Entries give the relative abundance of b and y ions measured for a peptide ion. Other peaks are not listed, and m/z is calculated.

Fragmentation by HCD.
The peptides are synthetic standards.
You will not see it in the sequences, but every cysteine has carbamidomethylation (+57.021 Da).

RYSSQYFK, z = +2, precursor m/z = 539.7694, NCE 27
147.113 -> I=62 (y1+), 294.181 -> I=42 (y2+), 311.651 -> I=6 (b5++), 393.182 -> I=6 (b6++), 407.204 -> I=3 (b3+), 457.245 -> I=12 (y3+), 466.717 -> I=3 (b7++), 494.236 -> I=5 (b4+)
622.294 -> I=57 (b5+), 759.367 -> I=3 (y6+), 785.358 -> I=100 (b6+), 922.430 -> I=5 (y7+), 932.426 -> I=62 (b7+)

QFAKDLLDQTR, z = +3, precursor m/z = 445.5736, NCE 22
175.119 -> I=2 (y1+), 202.616 -> I=2 (y3++), 260.130 -> I=10 (y4++), 276.134 -> I=3 (b2+), 276.167 -> I=11 (y2+), 295.650 -> I=1 (b5++), 316.672 -> I=11 (y5++), 347.171 -> I=1 (b3+)
352.192 -> I=2 (b6++), 373.214 -> I=2 (y6++), 404.225 -> I=30 (y3+), 408.734 -> I=2 (b7++), 430.727 -> I=1 (y7++), 466.248 -> I=1 (b8++), 475.266 -> I=1 (b4+), 494.775 -> I=7 (y8++)
519.252 -> I=100 (y4+), 530.293 -> I=29 (y9++), 590.293 -> I=1 (b5+), 603.828 -> I=11 (y10++), 632.336 -> I=15 (y5+), 703.377 -> I=3 (b6+), 745.420 -> I=2 (y6+), 816.461 -> I=1 (b7+)
860.447 -> I=3 (y7+), 931.488 -> I=1 (b8+)

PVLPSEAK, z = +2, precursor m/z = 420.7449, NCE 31
147.113 -> I=9 (y1+), 197.128 -> I=92 (b2+), 218.150 -> I=23 (y2+), 266.142 -> I=2 (y5++), 310.213 -> I=18 (b3+), 322.684 -> I=2 (y6++), 347.193 -> I=5 (y3+), 407.265 -> I=1 (b4+)
434.225 -> I=9 (y4+), 494.297 -> I=1 (b5+), 531.277 -> I=100 (y5+), 623.340 -> I=3 (b6+), 644.361 -> I=83 (y6+), 694.377 -> I=1 (b7+), 743.430 -> I=26 (y7+)

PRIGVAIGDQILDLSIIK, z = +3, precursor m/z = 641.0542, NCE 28
147.113 -> I=8 (y1+), 187.144 -> I=1 (y3++), 254.161 -> I=3 (b2+), 260.197 -> I=8 (y2+), 297.690 -> I=5 (b6++), 354.232 -> I=3 (b7++), 367.245 -> I=1 (b3+), 373.281 -> I=4 (y3+)
382.742 -> I=2 (b8++), 401.258 -> I=5 (y7++), 424.267 -> I=1 (b4+), 440.256 -> I=21 (b9++), 457.800 -> I=1 (y8++), 460.313 -> I=9 (y4+), 504.285 -> I=54 (b10++), 521.829 -> I=2 (y9++)
523.335 -> I=8 (b5+), 560.827 -> I=21 (b11++), 573.397 -> I=14 (y5+), 594.372 -> I=41 (b6+), 617.369 -> I=4 (b12++), 664.395 -> I=2 (y12++), 674.883 -> I=9 (b13++), 688.424 -> I=43 (y6+)
707.456 -> I=28 (b7+), 764.478 -> I=11 (b8+), 774.941 -> I=2 (b15++), 801.508 -> I=100 (y7+), 831.483 -> I=1 (b16++), 879.505 -> I=20 (b9+), 914.592 -> I=32 (y8+), 1007.563 -> I=34 (b10+)
1042.651 -> I=7 (y9+), 1120.647 -> I=6 (b11+), 1157.678 -> I=3 (y10+), 1214.699 -> I=10 (y11+)

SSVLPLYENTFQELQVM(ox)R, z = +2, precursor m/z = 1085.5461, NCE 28
175.071 -> I=3 (b2+), 175.119 -> I=8 (y1+), 274.140 -> I=72 (b3+), 322.154 -> I=13 (y2+), 387.224 -> I=22 (b4+), 421.223 -> I=16 (y3+), 484.277 -> I=8 (b5+), 549.281 -> I=23 (y4+)
597.361 -> I=7 (b6+), 662.365 -> I=13 (y5+), 760.424 -> I=5 (b7+), 787.369 -> I=3 (y12++), 791.408 -> I=13 (y6+), 843.911 -> I=1 (y13++), 889.467 -> I=4 (b8+), 892.438 -> I=100 (y14++)
919.467 -> I=14 (y7+), 948.980 -> I=24 (y15++), 1003.509 -> I=1 (b9+), 1066.535 -> I=15 (y8+), 1104.557 -> I=3 (b10+), 1167.583 -> I=12 (y9+), 1281.626 -> I=22 (y10+), 1410.668 -> I=28 (y11+)
1508.727 -> I=1 (b13+), 1573.732 -> I=21 (y12+), 1686.816 -> I=4 (y13+), 1783.868 -> I=41 (y14+)

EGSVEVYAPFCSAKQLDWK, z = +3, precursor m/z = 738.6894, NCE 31
147.113 -> I=13 (y1+), 187.071 -> I=8 (b2+), 274.103 -> I=15 (b3+), 333.192 -> I=49 (y2+), 373.172 -> I=6 (b4+), 448.219 -> I=5 (y3+), 502.214 -> I=6 (b5+), 561.303 -> I=4 (y4+)
568.282 -> I=5 (y9++), 601.283 -> I=3 (b6+), 641.816 -> I=4 (y10++), 689.362 -> I=7 (y5+), 690.342 -> I=100 (y11++), 725.861 -> I=38 (y12++), 807.393 -> I=39 (y13++), 817.457 -> I=4 (y6+)
856.927 -> I=19 (y14++), 888.494 -> I=6 (y7+), 921.448 -> I=16 (y15++), 975.526 -> I=8 (y8+), 1135.556 -> I=7 (y9+), 1282.625 -> I=6 (y10+), 1379.678 -> I=21 (y11+), 1450.715 -> I=5 (y12+)

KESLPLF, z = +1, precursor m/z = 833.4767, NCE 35
166.086 -> I=3 (y1+), 258.145 -> I=53 (b2+), 279.170 -> I=24 (y2+), 345.177 -> I=15 (b3+), 376.223 -> I=100 (y3+), 458.261 -> I=61 (b4+), 489.307 -> I=9 (y4+), 555.314 -> I=7 (b5+)
668.398 -> I=10 (b6+), 705.382 -> I=1 (y6+)

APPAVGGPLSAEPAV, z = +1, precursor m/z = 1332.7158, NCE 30
169.097 -> I=13 (b2+), 266.150 -> I=20 (b3+), 286.176 -> I=22 (y3+), 337.187 -> I=19 (b4+), 415.219 -> I=8 (y4+), 436.255 -> I=34 (b5+), 493.277 -> I=17 (b6+), 550.298 -> I=23 (b7+)
647.351 -> I=7 (b8+), 760.435 -> I=33 (b9+), 783.425 -> I=18 (y8+), 840.446 -> I=10 (y9+), 847.467 -> I=27 (b10+), 897.468 -> I=7 (y10+), 918.504 -> I=38 (b11+), 1047.547 -> I=100 (b12+)
1144.600 -> I=7 (b13+), 1164.626 -> I=16 (y13+), 1215.637 -> I=10 (b14+), 1261.679 -> I=31 (y14+)